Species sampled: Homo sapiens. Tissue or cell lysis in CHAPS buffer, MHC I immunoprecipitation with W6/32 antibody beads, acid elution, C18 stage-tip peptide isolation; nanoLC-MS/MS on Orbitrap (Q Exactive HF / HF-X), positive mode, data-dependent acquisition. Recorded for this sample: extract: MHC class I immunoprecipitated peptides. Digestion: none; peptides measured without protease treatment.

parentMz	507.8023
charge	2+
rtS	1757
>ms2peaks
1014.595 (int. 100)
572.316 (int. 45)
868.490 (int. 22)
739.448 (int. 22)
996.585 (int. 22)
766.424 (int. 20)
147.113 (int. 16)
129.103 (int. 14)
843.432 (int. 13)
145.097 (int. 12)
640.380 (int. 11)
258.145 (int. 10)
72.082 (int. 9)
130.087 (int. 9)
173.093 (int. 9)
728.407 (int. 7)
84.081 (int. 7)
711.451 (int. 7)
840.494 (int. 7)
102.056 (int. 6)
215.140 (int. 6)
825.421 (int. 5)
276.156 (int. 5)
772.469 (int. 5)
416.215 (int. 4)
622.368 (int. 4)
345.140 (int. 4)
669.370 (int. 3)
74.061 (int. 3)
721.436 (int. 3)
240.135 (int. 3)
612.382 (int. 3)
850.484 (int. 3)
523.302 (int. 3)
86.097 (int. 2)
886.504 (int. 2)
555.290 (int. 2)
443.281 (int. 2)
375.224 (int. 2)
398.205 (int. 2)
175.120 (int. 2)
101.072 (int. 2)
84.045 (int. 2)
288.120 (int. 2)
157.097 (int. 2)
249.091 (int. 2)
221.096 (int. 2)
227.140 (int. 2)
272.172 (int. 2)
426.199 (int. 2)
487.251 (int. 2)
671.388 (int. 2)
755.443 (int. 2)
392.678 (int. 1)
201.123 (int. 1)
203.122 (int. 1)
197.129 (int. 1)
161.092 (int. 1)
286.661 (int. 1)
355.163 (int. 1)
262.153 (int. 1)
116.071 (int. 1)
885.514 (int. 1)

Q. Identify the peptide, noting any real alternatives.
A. EIARAVVEK
ID confidence: 99%

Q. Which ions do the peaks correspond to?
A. immonium V at 72.082, immonium E-H2O at 84.045, immonium K-NH3 at 84.081, immonium L/I at 86.097, a1 at 102.056, y1-H2O at 129.103, y1-NH3 at 130.087, y1 at 147.113, a2 at 215.140, y2-H2O at 258.145, b5-H2O++ at 262.153, y2 at 276.156, y3 at 375.224, y8++ at 443.281, b5-H2O at 523.302, a6 at 612.382, b6-H2O at 622.368, b6 at 640.380, a7 at 711.451, b7-H2O at 721.436, b7 at 739.448, y7-NH3 at 755.443, y7 at 772.469, a8 at 840.494, b8-H2O at 850.484, b8 at 868.490, p at 1014.595

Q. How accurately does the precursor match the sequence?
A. Calculated m/z: 507.8007; error: +3.1 ppm.

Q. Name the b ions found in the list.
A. b6, b7 and b8.

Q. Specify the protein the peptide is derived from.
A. Protein CutA (CUTA, O60888), residues 83 to 91.